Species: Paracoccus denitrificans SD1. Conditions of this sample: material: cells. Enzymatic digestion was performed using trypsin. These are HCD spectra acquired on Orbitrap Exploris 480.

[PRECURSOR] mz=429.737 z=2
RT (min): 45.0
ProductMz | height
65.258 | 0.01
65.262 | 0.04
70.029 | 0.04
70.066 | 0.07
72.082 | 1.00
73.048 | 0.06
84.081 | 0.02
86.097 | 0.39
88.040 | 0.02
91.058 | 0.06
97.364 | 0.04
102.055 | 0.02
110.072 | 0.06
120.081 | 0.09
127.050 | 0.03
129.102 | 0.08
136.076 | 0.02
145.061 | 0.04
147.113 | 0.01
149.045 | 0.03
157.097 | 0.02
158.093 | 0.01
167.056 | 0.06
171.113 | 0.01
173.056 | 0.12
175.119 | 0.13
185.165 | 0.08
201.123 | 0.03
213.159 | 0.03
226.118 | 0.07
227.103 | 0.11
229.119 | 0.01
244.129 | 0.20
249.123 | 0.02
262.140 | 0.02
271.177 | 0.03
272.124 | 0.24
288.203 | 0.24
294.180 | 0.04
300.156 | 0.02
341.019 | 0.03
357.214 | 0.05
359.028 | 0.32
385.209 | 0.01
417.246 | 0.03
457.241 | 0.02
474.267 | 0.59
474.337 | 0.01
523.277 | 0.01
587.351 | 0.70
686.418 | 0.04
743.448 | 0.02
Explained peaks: 175.119 y1+ +R, 474.267 y4+ +EAV, 587.351 y5+ +L, 294.180 y5++, 686.418 y6+ +V, 743.448 y7+ +G, 173.056 b2+ +DG, 272.124 b3+ +V, 385.209 b4+ +L, 158.093 y1-NH3+, 457.241 y4-NH3+, 88.040 a1+, 145.061 a2+, 244.129 a3+, 357.214 a4+, 129.102 internal GV-CO, 157.097 internal GV, 171.113 internal AV, 185.165 internal VL-CO, 213.159 internal VL, 300.156 internal EAV, 72.082 immonium V, 86.097 immonium L/I, 102.055 immonium E
Top candidate: DGVLEAVR
ID confidence: 70%
Also possible: anything else [30%]